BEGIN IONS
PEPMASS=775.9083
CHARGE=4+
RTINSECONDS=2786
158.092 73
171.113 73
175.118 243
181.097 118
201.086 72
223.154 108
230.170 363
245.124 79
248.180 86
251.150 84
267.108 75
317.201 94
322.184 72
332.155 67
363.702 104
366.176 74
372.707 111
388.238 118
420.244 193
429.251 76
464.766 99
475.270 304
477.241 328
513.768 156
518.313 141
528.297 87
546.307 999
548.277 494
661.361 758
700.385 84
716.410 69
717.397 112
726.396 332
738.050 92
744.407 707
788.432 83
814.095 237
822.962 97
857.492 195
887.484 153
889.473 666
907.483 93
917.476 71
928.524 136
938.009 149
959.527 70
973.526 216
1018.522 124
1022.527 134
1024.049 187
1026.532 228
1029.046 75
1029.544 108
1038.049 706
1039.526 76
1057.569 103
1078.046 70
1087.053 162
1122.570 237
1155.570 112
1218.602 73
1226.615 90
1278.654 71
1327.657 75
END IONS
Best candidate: [TMT6plex]-SASAPTLAETEK[TMT6plex]ETAEHLDLAGASSR (99%)
Monoisotopic mass: 3099.6090 Da
Bonds covered: 19 of 25
Protein: Isoform 2 of Liprin-beta-1 (PPFIBP1, Q86W92-2)
Position in protein: 532-557
Species: Homo sapiens
Measured neutral mass: 3099.604 Da
Order taken from the database: P5-T6, T10-E11, L18-D19, G22-S25
Assignments: 546.31 [b4], 661.36 [y7], 744.41 [b6], 1038.05 [b16 2+], 889.47 [y9], 548.28 [y6], 230.17 [cleaved tag], 726.40 [b6-H2O], 477.24 [y5], 475.27 [b3], 175.12 [y1], 814.10 [b19 3+], 1122.57 [y19 2+], 1026.53 [y10], 973.53 [b15 2+], 857.49 [b7], 1087.05 [y18 2+], 513.77 [y10 2+], 887.48 [b13 2+], 938.01 [b14 2+], 518.31 [a4], 928.52 [b8], 1022.53 [y17 2+], 388.24 [b2], 1155.57 [y11], 717.40 [internal ETEK[TMT6plex]], 1029.54 [b16-H2O 2+ isotope], 223.15 [internal HL-CO], 1057.57 [b9], 822.96 [b12 2+], 317.20 [b1], 907.48 [y15 2+], 738.05 [b17 3+], 1226.62 [y12], 528.30 [b4-H2O], 251.15 [internal HL], 245.12 [y2-NH3], 1327.66 [y13], 1029.05 [b16-H2O 2+], 267.11 [internal EH], 366.18 [internal HLD], 158.09 [y1-NH3], 201.09 [internal AE], 1078.05 [y18-H2O 2+], 716.41 [a6], 332.16 [y3-NH3]

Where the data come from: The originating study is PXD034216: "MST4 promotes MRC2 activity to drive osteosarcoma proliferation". The biological source of the sample is Homo sapiens. Digestion enzyme: trypsin. Spectra were recorded on Orbitrap Fusion using HCD fragmentation.